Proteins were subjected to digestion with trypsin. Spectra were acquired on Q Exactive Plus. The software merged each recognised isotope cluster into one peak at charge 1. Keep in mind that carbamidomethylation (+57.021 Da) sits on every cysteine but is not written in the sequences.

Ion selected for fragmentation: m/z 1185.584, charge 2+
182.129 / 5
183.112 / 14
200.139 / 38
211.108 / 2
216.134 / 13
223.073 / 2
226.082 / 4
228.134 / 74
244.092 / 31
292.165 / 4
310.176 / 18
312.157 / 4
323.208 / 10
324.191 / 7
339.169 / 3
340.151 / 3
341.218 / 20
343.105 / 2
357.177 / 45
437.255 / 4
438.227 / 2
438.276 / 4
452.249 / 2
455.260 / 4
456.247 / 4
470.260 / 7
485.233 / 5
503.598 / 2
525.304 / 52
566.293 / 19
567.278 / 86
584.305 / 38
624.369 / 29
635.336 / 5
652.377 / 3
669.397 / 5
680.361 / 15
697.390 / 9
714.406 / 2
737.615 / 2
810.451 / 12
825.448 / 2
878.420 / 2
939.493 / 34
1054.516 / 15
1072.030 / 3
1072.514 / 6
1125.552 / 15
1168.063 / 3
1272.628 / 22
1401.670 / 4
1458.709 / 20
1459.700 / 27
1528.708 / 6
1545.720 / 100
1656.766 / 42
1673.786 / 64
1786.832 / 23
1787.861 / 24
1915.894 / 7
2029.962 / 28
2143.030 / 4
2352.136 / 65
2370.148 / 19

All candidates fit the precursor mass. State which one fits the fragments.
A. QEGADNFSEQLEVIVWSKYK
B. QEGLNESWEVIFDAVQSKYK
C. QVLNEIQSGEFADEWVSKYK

C

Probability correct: 99%
Peak identities:
310.176: y2
438.276: y3
525.304: y4
624.369: y5
810.451: y6
939.493: y7
1054.516: y8
1125.552: y9
1272.628: y10
1401.670: y11
1458.709: y12
1545.720: y13
1673.786: y14
1915.894: y16
2029.962: y17
2143.030: y18
1072.030: y18²⁺
228.134: b2
341.218: b3
455.260: b4
584.305: b5
697.390: b6
825.448: b7
292.165: y2-H2O
1528.708: y13-NH3
1656.766: y14-NH3
211.108: b2-NH3
323.208: b3-H2O
324.191: b3-NH3
437.255: b4-H2O
566.293: b5-H2O
567.278: b5-NH3
680.361: b6-NH3
200.139: a2
669.397: a6
2370.148: precursor
216.134: internal SK
226.082: internal NE-H2O
244.092: internal NE
339.169: internal LNE-H2O
357.177: internal LNE
456.247: internal VLNE
470.260: internal LNEI
485.233: internal NEIQ